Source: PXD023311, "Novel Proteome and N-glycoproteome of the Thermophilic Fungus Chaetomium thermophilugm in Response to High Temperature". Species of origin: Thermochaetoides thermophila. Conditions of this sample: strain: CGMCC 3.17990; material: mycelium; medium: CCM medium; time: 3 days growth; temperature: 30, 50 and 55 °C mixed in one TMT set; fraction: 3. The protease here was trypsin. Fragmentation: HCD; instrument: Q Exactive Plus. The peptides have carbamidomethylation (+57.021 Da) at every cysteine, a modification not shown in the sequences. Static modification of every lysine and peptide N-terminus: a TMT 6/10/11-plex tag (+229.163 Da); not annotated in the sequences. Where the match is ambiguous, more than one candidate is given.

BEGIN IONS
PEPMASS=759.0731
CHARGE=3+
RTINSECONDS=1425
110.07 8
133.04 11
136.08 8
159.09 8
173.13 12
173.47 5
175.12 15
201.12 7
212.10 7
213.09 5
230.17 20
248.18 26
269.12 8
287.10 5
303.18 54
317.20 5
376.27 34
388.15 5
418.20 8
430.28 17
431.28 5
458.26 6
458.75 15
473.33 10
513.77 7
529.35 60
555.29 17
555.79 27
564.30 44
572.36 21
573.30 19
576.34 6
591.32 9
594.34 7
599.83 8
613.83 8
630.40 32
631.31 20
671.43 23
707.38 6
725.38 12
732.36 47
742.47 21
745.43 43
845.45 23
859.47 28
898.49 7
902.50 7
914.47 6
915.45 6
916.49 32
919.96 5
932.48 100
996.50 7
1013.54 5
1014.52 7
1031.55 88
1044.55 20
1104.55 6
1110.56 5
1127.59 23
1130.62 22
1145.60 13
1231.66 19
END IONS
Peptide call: SLVTDNGQTVVSLTNVDQR
How sure: 0.99
Calculated monoisotopic mass: 2274.2018 Da; Mass error: -1.9 ppm; Intensity explained: 64%; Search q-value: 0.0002; Protein match: Uncharacterized protein (CTHT_0010920, G0S0R0); Protein positions: 277-295; Neutral mass: 2274.197 Da
Fragment matches: 932.48 y8; 1031.55 y9; 529.35 b3; 303.18 y2; 732.36 y6; 745.43 b5; 916.49 b7; 630.40 b4; 859.47 b6; 845.45 y7; 1127.59 b9-H2O; 1130.62 y10; 230.17 whole tag; 1044.55 b8; 631.31 y5; 1231.66 y11; 430.28 b2; 175.12 y1; 1145.60 b9; 173.13 internal VT-CO; 418.20 y3; 201.12 internal VT; 898.49 b7-H2O; 1014.52 y9-NH3; 915.45 y8-NH3; 914.47 y8-H2O; 1013.54 y9-H2O; 317.20 b1; 388.15 internal TDNG; 287.10 internal DNG